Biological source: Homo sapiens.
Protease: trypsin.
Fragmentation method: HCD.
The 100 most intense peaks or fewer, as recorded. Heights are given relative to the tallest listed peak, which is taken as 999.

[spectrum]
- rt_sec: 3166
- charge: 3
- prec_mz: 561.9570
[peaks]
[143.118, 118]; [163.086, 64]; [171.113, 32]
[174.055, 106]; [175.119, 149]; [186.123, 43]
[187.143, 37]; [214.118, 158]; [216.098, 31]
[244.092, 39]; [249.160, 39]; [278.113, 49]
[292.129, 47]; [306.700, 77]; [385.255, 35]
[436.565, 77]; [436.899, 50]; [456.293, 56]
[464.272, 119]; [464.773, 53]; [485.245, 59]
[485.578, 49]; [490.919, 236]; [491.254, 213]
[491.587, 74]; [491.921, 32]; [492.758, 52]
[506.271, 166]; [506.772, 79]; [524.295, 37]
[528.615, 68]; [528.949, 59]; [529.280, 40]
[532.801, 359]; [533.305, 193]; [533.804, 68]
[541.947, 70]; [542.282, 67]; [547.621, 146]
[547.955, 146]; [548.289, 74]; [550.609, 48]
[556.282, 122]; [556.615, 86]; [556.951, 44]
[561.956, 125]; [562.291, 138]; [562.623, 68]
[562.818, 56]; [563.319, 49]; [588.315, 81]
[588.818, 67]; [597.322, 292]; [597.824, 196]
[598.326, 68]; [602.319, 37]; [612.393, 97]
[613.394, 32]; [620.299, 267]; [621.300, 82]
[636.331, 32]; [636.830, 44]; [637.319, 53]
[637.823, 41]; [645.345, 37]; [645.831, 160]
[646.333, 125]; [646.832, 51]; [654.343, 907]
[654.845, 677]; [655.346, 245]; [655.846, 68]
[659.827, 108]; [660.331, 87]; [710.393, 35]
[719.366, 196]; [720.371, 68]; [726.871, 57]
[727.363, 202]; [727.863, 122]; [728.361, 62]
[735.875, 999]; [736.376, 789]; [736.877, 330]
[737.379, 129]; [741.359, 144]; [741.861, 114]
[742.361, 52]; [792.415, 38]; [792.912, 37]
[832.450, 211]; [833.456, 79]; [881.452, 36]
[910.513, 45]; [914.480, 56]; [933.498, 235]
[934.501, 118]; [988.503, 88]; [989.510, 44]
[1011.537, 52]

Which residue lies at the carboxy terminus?
Arginine, symbol R.

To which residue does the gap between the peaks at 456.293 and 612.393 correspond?
Difference 156.100, in line with arginine (R) (residue mass 156.101).

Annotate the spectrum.
175.119 y1 +R, 385.255 y3 +PL, 456.293 y4 +A, 612.393 y5 +R, 306.700 y5^2, 464.272 y8^2 +TVD, 532.801 y9^2 +H, 597.322 y10^2 +E, 654.343 y11^2 +N, 436.565 y11^3, 735.875 y12^2 +Y, 490.919 y12^3, 792.415 y13^2 +L, 528.615 y13^3, 214.118 b2 +[Carbamyl]-GL, 710.393 y6-NH3, 910.513 y8-NH3, 588.315 y10-H2O^2, 645.831 y11-NH3^2, 726.871 y12-H2O^2, 727.363 y12-NH3^2, 186.123 a2, 556.282 precursor-NH3^3, 561.956 precursor^3, 216.098 int(NE-CO), 244.092 int(NE), 278.113 int(YN), 436.899 y11^3 iso1, 464.773 y8^2 iso1, 491.254 y12^3 iso1, 491.587 y12^3 iso2, 491.921 y12^3 iso3, 528.949 y13^3 iso1, 529.280 y13^3 iso2, 533.305 y9^2 iso1, 533.804 y9^2 iso2, 556.615 precursor-NH3^3 iso1, 556.951 precursor-NH3^3 iso2, 562.291 precursor^3 iso1, 562.623 precursor^3 iso2, 588.818 y10-H2O^2 iso1, 597.824 y10^2 iso1, 598.326 y10^2 iso2, 613.394 y5 iso1, 646.333 y11-NH3^2 iso1, 646.832 y11-NH3^2 iso2, 654.845 y11^2 iso1, 655.346 y11^2 iso2, 655.846 y11^2 iso3, 727.863 y12-NH3^2 iso1, 728.361 y12-NH3^2 iso2, 736.376 y12^2 iso1, 736.877 y12^2 iso2, 737.379 y12^2 iso3, 792.912 y13^2 iso1

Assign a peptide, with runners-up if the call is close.
[Carbamyl]-GLYNEHTVDRAPLR (firm, 99%)